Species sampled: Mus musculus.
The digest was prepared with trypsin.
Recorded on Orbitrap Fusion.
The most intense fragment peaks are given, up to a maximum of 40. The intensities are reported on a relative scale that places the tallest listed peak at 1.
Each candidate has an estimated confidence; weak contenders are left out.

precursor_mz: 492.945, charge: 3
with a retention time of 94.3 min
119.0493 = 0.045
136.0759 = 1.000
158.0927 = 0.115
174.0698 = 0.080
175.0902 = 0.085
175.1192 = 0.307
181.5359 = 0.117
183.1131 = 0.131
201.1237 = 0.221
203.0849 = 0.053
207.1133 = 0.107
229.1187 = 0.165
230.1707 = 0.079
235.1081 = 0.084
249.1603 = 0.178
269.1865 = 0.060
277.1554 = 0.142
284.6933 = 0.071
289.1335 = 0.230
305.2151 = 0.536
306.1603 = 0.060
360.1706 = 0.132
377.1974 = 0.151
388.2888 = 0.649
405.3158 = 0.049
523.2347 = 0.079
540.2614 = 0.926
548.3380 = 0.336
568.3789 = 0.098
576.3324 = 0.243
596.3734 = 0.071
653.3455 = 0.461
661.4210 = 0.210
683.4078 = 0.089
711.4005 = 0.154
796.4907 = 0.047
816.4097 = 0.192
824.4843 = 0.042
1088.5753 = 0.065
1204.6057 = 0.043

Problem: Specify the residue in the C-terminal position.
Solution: R, arginine.

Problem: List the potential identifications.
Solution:
* IDK[TMTpro]YLYAMR: 99%

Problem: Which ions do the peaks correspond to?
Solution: Imm-Y at 136.0759 | y1-NH3 at 158.0927 | int AM-CO at 175.0902 | y1 at 175.1192 | a2 at 201.1237 | int AM at 203.0849 | int YA-CO at 207.1133 | b2 at 229.1187 | int YA at 235.1081 | int YL-CO at 249.1603 | int YL at 277.1554 | y2-NH3 at 289.1335 | intact tag at 305.2151 | y2 at 306.1603 | y3-NH3 at 360.1706 | y3 at 377.1974 | y4-NH3 at 523.2347 | y4 at 540.2614 | int DK[TMTpro] at 548.3380 | int K[TMTpro]Y-CO at 568.3789 | int K[TMTpro]Y at 596.3734 | y5 at 653.3455 | b3 at 661.4210 | int DK[TMTpro]Y at 711.4005 | a4 at 796.4907 | y6 at 816.4097 | b4 at 824.4843

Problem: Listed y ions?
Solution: y1, y2, y3, y4, y5 and y6.

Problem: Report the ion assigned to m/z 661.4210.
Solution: Assignment for m/z 661.4210: b3, i.e. the first 3 residues (IDK), charge 1+.